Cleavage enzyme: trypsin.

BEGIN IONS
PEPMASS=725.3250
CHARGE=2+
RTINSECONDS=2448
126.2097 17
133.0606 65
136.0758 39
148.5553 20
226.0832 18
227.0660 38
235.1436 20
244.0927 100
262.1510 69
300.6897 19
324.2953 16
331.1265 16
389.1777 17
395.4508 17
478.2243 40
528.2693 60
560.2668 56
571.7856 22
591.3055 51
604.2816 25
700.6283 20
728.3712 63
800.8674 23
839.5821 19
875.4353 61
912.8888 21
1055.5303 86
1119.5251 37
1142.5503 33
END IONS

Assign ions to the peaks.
{"y2": 262.15, "y4": 478.22, "y5": 591.31, "y6": 728.37, "y7": 875.44, "y9": 1119.53, "y9++": 560.27, "b2": 244.09, "b3": 331.13, "y9-CH4SO": 1055.53, "y9-CH4SO++": 528.27, "b2-H2O": 226.08, "b2-NH3": 227.07}

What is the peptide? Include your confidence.
DQSPM[+15.9949]FHLSESR
Match probability: 99%

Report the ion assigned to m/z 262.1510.
Peak m/z 262.1510 -> y2: the last 2 residues (SR), charge 1+.